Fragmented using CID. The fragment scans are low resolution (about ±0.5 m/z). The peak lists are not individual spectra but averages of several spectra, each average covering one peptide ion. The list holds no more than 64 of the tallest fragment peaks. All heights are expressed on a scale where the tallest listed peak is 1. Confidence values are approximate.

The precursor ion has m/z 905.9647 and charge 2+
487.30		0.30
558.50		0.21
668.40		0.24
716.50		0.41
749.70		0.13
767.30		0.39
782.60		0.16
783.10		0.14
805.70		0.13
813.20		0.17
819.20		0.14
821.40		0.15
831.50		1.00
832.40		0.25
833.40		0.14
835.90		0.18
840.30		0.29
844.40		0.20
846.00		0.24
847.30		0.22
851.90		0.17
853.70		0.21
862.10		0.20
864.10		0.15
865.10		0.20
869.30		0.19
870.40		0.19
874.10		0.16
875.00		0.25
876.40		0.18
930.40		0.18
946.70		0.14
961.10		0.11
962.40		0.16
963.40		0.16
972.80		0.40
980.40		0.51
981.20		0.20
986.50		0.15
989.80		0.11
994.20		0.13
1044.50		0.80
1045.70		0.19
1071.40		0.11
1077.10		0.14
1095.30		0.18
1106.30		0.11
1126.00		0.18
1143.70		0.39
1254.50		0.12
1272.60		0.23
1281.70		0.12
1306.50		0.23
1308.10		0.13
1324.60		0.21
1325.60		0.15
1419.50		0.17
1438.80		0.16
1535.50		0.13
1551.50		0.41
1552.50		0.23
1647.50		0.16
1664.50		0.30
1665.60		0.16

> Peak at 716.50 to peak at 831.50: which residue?
With a residue mass of 115.03, aspartate (D) matches the gap of 115.00.

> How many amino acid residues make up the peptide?
16 residues.

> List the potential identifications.
* DIYFEVNVDGTANIIK (confidence 0.99)

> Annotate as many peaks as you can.
831.50 y8, 1044.50 y10, 980.40 b8, 1551.50 b14, 716.50 y7, 1143.70 y11, 767.30 b6, 487.30 y4, 832.40 y8 13C, 668.40 b5, 1272.60 y12, 1552.50 b14 13C, 1306.50 b12-H2O, 1324.60 b12, 558.50 y5, 1045.70 y10 13C, 930.40 y9, 1095.30 b9, 1419.50 y13, 962.40 b8-H2O, 1438.80 b13, 1325.60 b12 13C

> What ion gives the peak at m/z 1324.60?
The ion at m/z 1324.60 is b12, corresponding to the first 12 residues (DIYFEVNVDGTA), charge 1+.